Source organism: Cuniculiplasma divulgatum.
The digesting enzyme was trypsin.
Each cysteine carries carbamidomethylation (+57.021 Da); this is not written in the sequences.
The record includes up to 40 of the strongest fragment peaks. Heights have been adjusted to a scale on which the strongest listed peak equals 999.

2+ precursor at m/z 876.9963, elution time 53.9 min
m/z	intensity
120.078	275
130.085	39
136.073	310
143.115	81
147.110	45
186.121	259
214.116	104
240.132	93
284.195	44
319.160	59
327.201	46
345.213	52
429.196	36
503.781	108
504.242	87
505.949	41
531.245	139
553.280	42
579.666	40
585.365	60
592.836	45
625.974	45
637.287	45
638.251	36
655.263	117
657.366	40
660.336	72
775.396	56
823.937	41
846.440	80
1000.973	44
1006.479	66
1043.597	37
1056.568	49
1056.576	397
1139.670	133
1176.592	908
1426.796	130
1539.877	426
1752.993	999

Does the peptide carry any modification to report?
The answer is no.

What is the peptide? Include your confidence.
NVLIEKPIAGTLEEAR, probability 99%

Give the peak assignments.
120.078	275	none
130.085	39	none
136.073	310	none
143.115	81	none
147.110	45	none
186.121	259	a2
214.116	104	b2
240.132	93	none
284.195	44	none
319.160	59	none
327.201	46	b3
345.213	52	none
429.196	36	none
503.781	108	none
504.242	87	y4
505.949	41	none
531.245	139	none
553.280	42	none
579.666	40	none
585.365	60	none
592.836	45	y11++
625.974	45	none
637.287	45	none
638.251	36	none
655.263	117	none
657.366	40	y12++
660.336	72	none
775.396	56	y7
823.937	41	none
846.440	80	y8
1000.973	44	none
1006.479	66	none
1043.597	37	none
1056.568	49	y10
1056.576	397	none
1139.670	133	none
1176.592	908	none
1426.796	130	y13
1539.877	426	y14
1752.993	999	parent

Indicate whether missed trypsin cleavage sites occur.
No site was missed.

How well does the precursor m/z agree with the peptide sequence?
m/z calculated: 876.9964. Resulting error: -0.1 ppm.

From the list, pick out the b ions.
b2 and b3.

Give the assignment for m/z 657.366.
The ion y12++ gives the peak at m/z 657.366; it corresponds to the last 12 residues (EKPIAGTLEEAR), charge 2+.